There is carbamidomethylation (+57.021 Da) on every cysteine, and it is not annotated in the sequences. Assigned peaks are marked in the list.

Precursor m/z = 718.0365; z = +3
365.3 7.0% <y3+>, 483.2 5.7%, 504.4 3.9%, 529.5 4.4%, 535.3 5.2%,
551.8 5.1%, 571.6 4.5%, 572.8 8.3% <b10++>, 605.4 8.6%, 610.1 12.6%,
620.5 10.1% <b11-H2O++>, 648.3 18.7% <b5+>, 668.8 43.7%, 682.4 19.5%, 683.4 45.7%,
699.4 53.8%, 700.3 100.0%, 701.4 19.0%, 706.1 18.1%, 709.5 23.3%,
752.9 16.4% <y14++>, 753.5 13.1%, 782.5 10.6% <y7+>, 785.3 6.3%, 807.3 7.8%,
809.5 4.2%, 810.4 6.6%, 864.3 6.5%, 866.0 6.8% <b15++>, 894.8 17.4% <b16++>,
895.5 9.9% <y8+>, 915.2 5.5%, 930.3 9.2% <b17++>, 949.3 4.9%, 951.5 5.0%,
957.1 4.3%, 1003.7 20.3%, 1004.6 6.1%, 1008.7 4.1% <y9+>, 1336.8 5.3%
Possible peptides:
  FCQVLPVGNELLSCLGAFK: probable, 90%
Modifications: only the fixed ones
Precursor error: +0.9 ppm
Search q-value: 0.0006
Measured neutral mass: 2151.088 Da
Residues whose order the peaks leave open: F1-L5, P6-E10, S13-L15, F18-K19

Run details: The sample derives from Arabidopsis thaliana. Digest: trypsin. Which instrument? LTQ Orbitrap Velos. Fragment m/z values are accurate only to about 0.5.